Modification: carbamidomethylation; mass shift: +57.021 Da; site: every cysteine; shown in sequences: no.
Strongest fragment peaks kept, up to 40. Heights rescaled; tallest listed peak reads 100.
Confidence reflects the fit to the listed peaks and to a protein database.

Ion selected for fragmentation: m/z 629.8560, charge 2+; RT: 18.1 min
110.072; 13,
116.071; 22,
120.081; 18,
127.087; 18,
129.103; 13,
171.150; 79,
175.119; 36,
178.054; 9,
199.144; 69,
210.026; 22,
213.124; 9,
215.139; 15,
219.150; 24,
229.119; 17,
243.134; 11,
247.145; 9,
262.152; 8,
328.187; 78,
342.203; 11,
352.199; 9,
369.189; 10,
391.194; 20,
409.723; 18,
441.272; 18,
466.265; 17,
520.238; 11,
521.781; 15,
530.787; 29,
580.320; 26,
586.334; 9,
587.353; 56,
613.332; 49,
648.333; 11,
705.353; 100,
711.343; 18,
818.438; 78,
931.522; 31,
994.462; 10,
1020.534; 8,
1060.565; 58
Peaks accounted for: a2 = 171.150, b2 = 199.144, int(EI-CO) = 215.139, int(VE) = 229.119, int(EI) = 243.134, y2 = 262.152, b3 = 328.187, int(VEI) = 342.203, y3 = 391.194, y7 2+ = 409.723, b4 = 441.272, y8 2+ = 466.265, y4 = 520.238, y9-H2O 2+ = 521.781, y9 2+ = 530.787, y10 2+ = 580.320, y5 = 648.333, y6 = 705.353, y7 = 818.438, y8 = 931.522, y9 = 1060.565
Best match: VVEILGKEERS
Certainty: almost certain
Mods: none
Molecular formula: C54H95N15O19
Error: +3.6 ppm
Share of listed intensity explained: 66%
Species: Candidatus Nitrospira

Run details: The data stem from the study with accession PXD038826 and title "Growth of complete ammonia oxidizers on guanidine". Taxonomy: Candidatus Nitrospira inopinata. Cleaved with trypsin. These are HCD spectra acquired on Q Exactive HF.